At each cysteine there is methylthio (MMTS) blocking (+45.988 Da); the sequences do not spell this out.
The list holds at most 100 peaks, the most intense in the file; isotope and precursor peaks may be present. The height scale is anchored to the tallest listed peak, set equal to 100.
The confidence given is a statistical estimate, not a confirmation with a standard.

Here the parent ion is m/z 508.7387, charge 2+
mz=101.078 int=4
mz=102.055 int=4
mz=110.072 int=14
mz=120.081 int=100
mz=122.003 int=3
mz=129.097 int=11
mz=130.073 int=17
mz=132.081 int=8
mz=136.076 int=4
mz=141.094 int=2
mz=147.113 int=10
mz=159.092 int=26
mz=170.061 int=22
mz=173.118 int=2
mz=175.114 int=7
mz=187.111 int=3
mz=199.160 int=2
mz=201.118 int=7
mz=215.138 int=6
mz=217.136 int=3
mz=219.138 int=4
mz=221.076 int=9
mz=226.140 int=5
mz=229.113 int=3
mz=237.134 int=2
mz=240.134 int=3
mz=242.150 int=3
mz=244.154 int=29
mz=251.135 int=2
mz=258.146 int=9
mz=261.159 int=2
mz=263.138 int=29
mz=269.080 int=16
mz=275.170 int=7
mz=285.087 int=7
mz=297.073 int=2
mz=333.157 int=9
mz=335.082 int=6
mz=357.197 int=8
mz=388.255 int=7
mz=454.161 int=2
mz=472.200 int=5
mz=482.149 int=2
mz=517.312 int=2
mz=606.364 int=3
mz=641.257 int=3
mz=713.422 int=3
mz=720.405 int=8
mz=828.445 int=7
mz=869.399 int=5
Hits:
1. FCNAFLQK	probable
Modifications: only the fixed ones
Mass error: +0.9 ppm
Matched intensity: 41%
Taxon: Gallus gallus
Precursor neutral mass: 1015.463 Da
Stretches of unproven order: none
Ion assignments:
120.081 → immonium F
147.113 → y(1)
258.146 → y(2)-NH3
269.080 → a(2)
275.170 → y(2)
297.073 → b(2)
333.157 → internal NAF
335.082 → internal CNA
388.255 → y(3)
454.161 → a(4)
482.149 → b(4)
517.312 → y(4)-H2O
606.364 → y(5)
720.405 → y(6)
869.399 → y(7)

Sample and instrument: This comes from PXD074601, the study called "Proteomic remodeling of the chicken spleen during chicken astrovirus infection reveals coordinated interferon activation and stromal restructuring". Species sampled: Gallus gallus. Sample conditions: strain: specific-pathogen-free White Leghorn; material: spleen; time: 4 days post-infection. The sample was digested using trypsin. The mass spectrometer was Q Exactive.